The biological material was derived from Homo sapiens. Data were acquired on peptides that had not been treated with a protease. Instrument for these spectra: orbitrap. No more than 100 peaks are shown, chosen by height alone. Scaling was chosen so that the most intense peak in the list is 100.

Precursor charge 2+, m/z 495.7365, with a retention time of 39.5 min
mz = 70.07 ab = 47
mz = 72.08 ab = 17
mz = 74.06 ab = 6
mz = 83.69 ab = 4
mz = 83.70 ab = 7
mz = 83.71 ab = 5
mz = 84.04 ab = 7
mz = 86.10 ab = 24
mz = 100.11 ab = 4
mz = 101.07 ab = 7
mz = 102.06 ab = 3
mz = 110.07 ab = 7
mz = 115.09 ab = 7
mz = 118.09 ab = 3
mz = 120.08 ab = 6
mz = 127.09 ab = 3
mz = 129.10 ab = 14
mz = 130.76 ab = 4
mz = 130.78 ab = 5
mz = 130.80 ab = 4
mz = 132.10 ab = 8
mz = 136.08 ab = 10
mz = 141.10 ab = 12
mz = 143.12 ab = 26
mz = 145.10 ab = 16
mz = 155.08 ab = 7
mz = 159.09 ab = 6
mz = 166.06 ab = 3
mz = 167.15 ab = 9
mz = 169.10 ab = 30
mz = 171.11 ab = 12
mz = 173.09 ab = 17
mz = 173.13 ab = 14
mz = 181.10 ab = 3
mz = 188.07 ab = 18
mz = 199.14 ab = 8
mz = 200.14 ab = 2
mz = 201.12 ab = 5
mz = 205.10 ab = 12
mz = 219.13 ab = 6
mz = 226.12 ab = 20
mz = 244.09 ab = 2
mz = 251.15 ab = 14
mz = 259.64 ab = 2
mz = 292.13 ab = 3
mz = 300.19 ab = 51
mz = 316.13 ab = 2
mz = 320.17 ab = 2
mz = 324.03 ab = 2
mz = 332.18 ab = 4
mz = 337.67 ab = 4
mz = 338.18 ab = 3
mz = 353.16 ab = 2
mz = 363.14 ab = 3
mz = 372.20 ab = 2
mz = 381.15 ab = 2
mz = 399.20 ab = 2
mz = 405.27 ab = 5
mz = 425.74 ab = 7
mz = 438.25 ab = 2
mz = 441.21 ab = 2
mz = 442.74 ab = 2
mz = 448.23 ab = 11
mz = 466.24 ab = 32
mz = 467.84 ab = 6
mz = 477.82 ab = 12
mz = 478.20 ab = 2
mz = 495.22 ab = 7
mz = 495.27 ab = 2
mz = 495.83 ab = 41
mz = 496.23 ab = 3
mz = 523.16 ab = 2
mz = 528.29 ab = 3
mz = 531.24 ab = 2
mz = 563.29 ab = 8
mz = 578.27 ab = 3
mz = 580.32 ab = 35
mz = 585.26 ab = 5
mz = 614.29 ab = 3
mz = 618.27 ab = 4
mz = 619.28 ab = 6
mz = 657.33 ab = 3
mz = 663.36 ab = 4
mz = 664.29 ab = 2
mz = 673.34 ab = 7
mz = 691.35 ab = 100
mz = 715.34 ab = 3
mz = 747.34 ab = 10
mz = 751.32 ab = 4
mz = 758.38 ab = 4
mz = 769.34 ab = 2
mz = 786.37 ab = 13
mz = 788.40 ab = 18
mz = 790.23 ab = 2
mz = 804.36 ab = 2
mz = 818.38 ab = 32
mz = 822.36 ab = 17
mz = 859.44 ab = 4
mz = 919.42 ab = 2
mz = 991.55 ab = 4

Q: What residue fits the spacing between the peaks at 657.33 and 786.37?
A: The gap amounts to 129.04; the matching residue is glutamate (E) at residue mass 129.04.

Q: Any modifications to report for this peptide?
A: None.

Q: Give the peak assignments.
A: 205.10 y1 +W, 619.28 y4 +REE, 747.34 y5 +Q, 818.38 y6 +A, 919.42 y7 +T, 173.09 b2 +AT, 528.29 b5 +AQR, 657.33 b6 +E, 786.37 b7 +E, 316.13 y2-H2O, 155.08 b2-H2O, 226.12 b3-H2O, 769.34 b7-NH3, 145.10 a2, 758.38 a7, 74.06 immonium T, 84.04 immonium E-H2O, 101.07 immonium Q, 102.06 immonium E, 159.09 immonium W

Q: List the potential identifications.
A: ATAQREEW
Probability correct: 0.99
Close rivals: none close

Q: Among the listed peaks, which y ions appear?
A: y1, y4, y5, y6 and y7.

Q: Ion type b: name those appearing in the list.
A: b2, b5, b6 and b7.

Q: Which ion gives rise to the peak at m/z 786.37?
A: The ion b7 accounts for m/z 786.37: the first 7 residues (ATAQREE), charge 1+.

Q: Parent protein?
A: Heterogeneous nuclear ribonucleoprotein D0 (HNRNPD, Q14103), residues 90 to 97.